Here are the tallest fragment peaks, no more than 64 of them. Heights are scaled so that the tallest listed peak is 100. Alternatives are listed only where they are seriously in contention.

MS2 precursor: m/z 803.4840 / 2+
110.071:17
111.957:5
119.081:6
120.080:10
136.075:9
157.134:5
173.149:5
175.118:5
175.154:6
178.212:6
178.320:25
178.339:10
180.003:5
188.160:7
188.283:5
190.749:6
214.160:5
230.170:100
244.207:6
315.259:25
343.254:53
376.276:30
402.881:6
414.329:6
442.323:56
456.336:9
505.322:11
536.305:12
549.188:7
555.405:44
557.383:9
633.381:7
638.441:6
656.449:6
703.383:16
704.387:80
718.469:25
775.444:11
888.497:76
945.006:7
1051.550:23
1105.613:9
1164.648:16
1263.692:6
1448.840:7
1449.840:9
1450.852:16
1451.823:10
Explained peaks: y1 = 376.276 | y2 = 505.322 | y3 = 633.381 | y6 = 888.497 | y7 = 1051.550 | y8 = 1164.648 | b1 = 343.254 | b2 = 442.323 | b3 = 555.405 | b4 = 718.469 | a1 = 315.259 | a2 = 414.329 | imm Y = 136.075 | tag ion = 230.170
First choice: (tmt)-LVLYPSAQEK(tmt), 0.99
Molecular formula: C69[13C]8H126N14[15N]2O20; Share of listed intensity explained: 57%; Bond coverage: 7 of 9; From protein: 2',5'-phosphodiesterase 12 (PDE12, Q6L8Q7); Location: 418-427; Order taken from the database: P5-A7

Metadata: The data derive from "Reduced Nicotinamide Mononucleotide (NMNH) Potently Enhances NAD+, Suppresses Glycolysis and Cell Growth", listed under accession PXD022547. Taxon: Homo sapiens. Cleaved with trypsin. The mass spectrometer used was Orbitrap Fusion Lumos, with HCD as the fragmentation method.